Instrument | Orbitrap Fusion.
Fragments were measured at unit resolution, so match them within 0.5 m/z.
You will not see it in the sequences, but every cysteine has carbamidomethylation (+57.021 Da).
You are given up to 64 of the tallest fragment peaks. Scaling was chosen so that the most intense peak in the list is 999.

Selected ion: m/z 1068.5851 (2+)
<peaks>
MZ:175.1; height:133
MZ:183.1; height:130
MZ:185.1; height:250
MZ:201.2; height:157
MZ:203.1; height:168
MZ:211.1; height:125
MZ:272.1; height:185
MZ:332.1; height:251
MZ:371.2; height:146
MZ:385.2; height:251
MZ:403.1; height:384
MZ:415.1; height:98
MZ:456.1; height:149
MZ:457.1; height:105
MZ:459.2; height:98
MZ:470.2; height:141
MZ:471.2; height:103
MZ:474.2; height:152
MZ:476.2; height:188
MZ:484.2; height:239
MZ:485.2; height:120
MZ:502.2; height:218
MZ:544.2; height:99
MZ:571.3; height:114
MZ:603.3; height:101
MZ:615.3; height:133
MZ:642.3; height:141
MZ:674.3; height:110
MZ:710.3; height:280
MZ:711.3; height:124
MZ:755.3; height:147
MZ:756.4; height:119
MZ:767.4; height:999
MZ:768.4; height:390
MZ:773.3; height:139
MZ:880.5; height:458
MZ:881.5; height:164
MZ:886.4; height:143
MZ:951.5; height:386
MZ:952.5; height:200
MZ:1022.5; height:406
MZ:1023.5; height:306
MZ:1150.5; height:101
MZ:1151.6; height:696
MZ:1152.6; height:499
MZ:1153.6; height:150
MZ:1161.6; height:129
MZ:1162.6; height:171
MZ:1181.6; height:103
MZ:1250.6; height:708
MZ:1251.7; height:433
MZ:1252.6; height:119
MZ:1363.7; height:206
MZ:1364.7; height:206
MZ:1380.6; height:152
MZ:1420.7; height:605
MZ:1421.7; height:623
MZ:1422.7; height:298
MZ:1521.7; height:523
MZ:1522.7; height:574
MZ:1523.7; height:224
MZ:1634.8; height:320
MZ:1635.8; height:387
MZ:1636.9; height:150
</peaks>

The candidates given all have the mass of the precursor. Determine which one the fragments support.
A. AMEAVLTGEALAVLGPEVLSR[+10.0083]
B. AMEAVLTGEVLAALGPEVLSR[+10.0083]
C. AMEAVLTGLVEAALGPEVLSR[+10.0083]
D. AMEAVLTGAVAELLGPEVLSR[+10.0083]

It is C, AMEAVLTGLVEAALGPEVLSR[+10.0083]. Matched b and y ions: 19 for A, 21 for B, 23 for C and 19 for D.

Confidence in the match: 0.99
Ions assigned: 175.1: a2; 185.1: y1; 203.1: b2; 272.1: y2; 332.1: b3; 385.2: y3; 403.1: b4; 474.2: a5; 484.2: y4; 502.2: b5; 615.3: b6; 710.3: y6; 711.3: y6 M+1; 755.3: b8-H2O; 767.4: y7; 768.4: y7 M+1; 773.3: b8; 880.5: y8; 881.5: y8 M+1; 886.4: b9; 951.5: y9; 952.5: y9 M+1; 1022.5: y10; 1023.5: y10 M+1; 1151.6: y11; 1152.6: y11 M+1; 1250.6: y12; 1251.7: y12 M+1; 1363.7: y13; 1364.7: y13 M+1; 1420.7: y14; 1421.7: y14 M+1; 1521.7: y15; 1522.7: y15 M+1; 1634.8: y16 or b17-H2O